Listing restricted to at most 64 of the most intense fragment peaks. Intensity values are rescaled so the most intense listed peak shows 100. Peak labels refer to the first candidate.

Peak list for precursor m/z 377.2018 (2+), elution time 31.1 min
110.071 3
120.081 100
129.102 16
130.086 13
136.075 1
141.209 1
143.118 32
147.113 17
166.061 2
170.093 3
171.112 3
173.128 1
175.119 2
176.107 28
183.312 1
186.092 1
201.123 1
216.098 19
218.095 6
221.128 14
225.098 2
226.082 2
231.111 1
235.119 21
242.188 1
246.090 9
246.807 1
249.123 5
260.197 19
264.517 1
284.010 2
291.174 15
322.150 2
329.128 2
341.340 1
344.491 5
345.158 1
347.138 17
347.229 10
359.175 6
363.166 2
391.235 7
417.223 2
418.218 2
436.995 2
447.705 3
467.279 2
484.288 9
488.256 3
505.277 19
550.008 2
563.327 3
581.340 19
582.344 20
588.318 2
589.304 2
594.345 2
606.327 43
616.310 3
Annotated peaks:
ion	m/z
y1	147.113
y2	260.197
y3	391.235
y4	505.277
y5	606.327
b2	249.123
b3	363.166
y1-H2O	129.102
y1-NH3	130.086
y2-H2O	242.188
y4-NH3	488.256
y5-H2O	588.318
y5-NH3	589.304
b2-H2O	231.111
b3-H2O	345.158
a2	221.128
internal-TN	216.098
internal-NM-CO	218.095
internal-NM	246.090
internal-TNM-H2O	329.128
internal-TNM	347.138
internal-NML	359.175
immonium F	120.081
Proposed peptide: FTNMLK
ID confidence: 99%
Chemical formula: C34H56N8O9S
Calculated monoisotopic mass: 752.3891 Da
Backbone bonds with an ion: 5 of 5
Protein: Chromatin target of PRMT1 protein (CHTOP, Q9Y3Y2)
Location: 23-28
Observed mass: 752.389 Da

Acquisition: Sample: Homo sapiens. Cleavage enzyme: trypsin. Fragmentation was done with HCD.